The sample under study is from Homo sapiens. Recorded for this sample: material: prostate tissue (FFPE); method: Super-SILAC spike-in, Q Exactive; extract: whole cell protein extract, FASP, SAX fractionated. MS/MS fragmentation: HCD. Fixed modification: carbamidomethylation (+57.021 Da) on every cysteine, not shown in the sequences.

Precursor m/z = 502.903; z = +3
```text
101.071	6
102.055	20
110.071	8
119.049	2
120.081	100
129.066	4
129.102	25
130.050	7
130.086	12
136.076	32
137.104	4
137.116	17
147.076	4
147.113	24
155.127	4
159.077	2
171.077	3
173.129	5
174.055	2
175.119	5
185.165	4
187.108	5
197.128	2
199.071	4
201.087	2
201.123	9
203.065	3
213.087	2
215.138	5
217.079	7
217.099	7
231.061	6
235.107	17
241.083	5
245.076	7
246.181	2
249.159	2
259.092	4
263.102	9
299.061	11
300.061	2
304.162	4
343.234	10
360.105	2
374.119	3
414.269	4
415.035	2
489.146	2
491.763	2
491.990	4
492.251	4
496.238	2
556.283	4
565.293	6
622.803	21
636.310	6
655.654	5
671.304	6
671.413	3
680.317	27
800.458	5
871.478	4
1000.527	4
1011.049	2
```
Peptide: FDDEEAEEKAPVK (near certain, 99%)
Source protein: Nucleophosmin (NPM1, P06748)
Position in protein: 181-193
Species: Homo sapiens
Neutral mass: 1505.687 Da
Order not shown by the fragments: E8-K9
Annotation: imm. F at 120.081; y12++ at 680.317; y1-H2O at 129.102; y1 at 147.113; y11++ at 622.803; imm. E at 102.055; a2 at 235.107; y1-NH3 at 130.086; y3 at 343.234; b2 at 263.102; internal-DE at 245.076; y10++ at 565.293; internal-DD at 231.061; y12-H2O++ at 671.304; y7 at 800.458; internal-EE-H2O at 241.083; y9-NH3++ at 492.251; y4 at 414.269; y10-H2O++ at 556.283; internal-EE at 259.092; y8 at 871.478; y9 at 1000.527; y6 at 671.413; internal-DEE at 374.119; internal-DD-CO at 203.065; y9-H2O++ at 491.763; internal-DDE at 360.105; internal-PV at 197.128; y2 at 246.181; internal-EA at 201.087; internal-DDEE at 489.146